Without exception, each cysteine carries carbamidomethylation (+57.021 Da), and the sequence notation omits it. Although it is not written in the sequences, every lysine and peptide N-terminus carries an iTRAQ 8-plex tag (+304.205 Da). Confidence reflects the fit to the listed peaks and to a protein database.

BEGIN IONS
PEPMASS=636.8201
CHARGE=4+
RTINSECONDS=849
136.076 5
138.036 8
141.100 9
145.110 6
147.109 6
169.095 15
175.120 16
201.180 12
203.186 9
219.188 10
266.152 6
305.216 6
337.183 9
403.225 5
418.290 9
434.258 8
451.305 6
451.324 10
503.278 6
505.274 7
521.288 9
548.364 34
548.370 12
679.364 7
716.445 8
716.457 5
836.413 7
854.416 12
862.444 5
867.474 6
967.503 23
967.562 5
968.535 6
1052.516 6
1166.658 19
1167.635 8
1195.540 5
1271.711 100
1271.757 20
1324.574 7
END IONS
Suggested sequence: ESWEDEDEPAPAPAPAPK
Match probability: 90%
Also possible: n/a
Modifications: only the fixed ones | Formula: C99[13C]14H170N26[15N]2O38 | Calculated mass: 2543.2641 Da | Mass error: -5.0 ppm | Matched intensity: 16% | Cleavages seen: 7 of 17 | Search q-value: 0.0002 | Protein: Eukaryotic translation initiation factor 3 subunit J (Ahy_A05g023596, A0A445D401) | Protein positions: 36-53 | Organism: Arachis hypogaea | Order not shown by the fragments: W3-E4, D5-E8, P9-A14, P15-A16
Peak identities: 305.216 cleaved tag, 434.258 b1, 451.324 y1, 503.278 b2-H2O, 521.288 b2, 548.370 y2, 679.364 a3, 716.457 y4, 836.413 b4, 1324.574 b8

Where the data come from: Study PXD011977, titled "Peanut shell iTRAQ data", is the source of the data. The sample derives from Arachis hypogaea. Experimental condition: run type: fraction series; material: shell; extract: high-pH reversed-phase peptide fraction; itraq channels: mixed treatment conditions. The protease used was trypsin. Tandem mass spectra were obtained on TripleTOF 5600.